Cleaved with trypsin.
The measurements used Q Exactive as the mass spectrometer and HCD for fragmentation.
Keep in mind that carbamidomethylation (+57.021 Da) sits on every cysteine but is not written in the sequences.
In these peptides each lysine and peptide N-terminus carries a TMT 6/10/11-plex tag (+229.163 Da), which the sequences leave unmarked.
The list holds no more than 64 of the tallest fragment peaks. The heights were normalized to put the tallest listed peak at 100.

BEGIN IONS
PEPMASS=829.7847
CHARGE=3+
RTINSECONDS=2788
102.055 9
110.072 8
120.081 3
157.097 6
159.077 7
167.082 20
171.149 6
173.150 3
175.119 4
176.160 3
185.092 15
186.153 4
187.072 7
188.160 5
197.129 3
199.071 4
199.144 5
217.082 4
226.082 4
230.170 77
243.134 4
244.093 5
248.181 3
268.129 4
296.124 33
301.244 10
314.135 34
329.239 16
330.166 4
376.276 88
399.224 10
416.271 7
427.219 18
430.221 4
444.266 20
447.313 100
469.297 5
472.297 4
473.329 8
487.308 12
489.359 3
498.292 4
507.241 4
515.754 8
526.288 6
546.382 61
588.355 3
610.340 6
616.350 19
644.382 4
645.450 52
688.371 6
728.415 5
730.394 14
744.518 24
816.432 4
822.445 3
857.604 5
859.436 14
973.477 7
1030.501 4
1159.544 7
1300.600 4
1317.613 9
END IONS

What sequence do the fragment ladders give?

Precursor m/z 829.7847, charge 3+, neutral mass 2486.332 Da.

Beginning at water plus a proton (19.018), read the y ions from the C-terminus:
y1 376.276: +357.258 = K(+229.16)
y2 447.313: +71.037 = A
y3 546.382: +99.069 = V
y4 645.450: +99.068 = V
y5 744.518: +99.068 = V
y6 857.604: +113.086 = L/I
Step from the last y ion to MH+: 1629.74 = a gap, not read here

The b ions, taken from the N-terminus, build up from a proton (1.007):
b1 329.239: +328.232 = V with the terminal +229.16
b2 416.271: +87.032 = S
b3 487.308: +71.037 = A
b4 616.350: +129.042 = E
b5 730.394: +114.044 = N
b6 859.436: +129.042 = E
b7 973.477: +114.041 = N
b8 1030.501: +57.024 = G
b9 1159.544: +129.043 = E
b11 1317.613: +158.069 = a gap, perhaps A + S, or G + T

Across the two ladders, b 1317.613 to the complement of y 857.604: 313.13 = a gap, not read here

Sequence with mass gaps: VSAENENGE(158.069 Da)(313.13 Da)LVVVAK. Mass does not tell L from I, so L stands for either.

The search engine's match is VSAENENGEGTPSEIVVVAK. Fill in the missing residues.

158.069: GT, 158.069 by calculation
313.13: PSE, 313.127 by calculation
The peptide's calculated mass is 2486.327 Da.

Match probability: 0.99
Labelled peaks:
m/z 376.28: y1
m/z 447.31: y2
m/z 546.38: y3
m/z 645.45: y4
m/z 744.52: y5
m/z 857.60: y6
m/z 329.24: b1
m/z 416.27: b2
m/z 487.31: b3
m/z 616.35: b4
m/z 730.39: b5
m/z 859.44: b6
m/z 973.48: b7
m/z 1030.50: b8
m/z 1159.54: b9
m/z 1317.61: b11
m/z 469.30: b3-18
m/z 301.24: a1
m/z 588.36: a4
m/z 157.10: int. PS-28
m/z 159.08: int. SA
m/z 167.08: int. PS-18
m/z 171.15: int. VV-28
m/z 185.09: int. PS
m/z 187.07: int. GE
m/z 199.07: int. SE-18
m/z 199.14: int. VV
m/z 217.08: int. SE
m/z 226.08: int. EN-18
m/z 243.13: int. EI
m/z 244.09: int. EN
m/z 296.12: int. PSE-18
m/z 314.14: int. PSE
m/z 330.17: int. SEI
m/z 427.22: int. PSEI
m/z 526.29: int. PSEIV
m/z 102.06: Imm-E
m/z 230.17: intact tag